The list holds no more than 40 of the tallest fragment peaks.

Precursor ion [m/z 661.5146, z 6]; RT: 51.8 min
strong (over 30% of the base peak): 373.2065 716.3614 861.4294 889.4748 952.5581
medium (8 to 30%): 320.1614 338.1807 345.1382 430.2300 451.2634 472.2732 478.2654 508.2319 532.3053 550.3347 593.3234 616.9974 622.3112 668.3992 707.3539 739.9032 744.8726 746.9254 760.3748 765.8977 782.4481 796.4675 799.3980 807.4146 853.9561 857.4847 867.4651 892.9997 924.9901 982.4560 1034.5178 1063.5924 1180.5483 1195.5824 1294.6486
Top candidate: VHTIVISTQHAEDVTNEQIAADLM[Oxidation]EH[Carbamidomethyl]VIKPVVPEK (confidence 20%) / VHTIVISTQHAEDVTNEQIAADLM[Oxidation]E[Carbamidomethyl]HVIKPVVPEK (confidence 10%)
Assigned peaks for the leading candidate:
* 338.1807 = b_3
* 345.1382 = TNE internal
* 373.2065 = y_3
* 430.2300 = ISTQ internal
* 451.2634 = b_4
* 472.2732 = y_4
* 550.3347 = b_5
* 593.3234 = y_15^3
* 616.9974 = y_16^3
* 668.3992 = y_6
* 707.3539 = b_13-H2O^2
* 716.3614 = b_13^2
* 739.9032 = y_12^2
* 765.8977 = b_14^2
* 807.4146 = b_15-H2O^2
* 853.9561 = y_14^2
* 889.4748 = y_15^2
* 892.9997 = y_16-CH4SO^2
* 924.9901 = y_16^2

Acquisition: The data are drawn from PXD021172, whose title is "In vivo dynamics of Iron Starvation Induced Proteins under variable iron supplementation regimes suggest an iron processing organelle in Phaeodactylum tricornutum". Source species: Phaeodactylum tricornutum. Sample conditions: material: cells. Proteins were digested with trypsin. The measurements were made on Q Exactive Plus.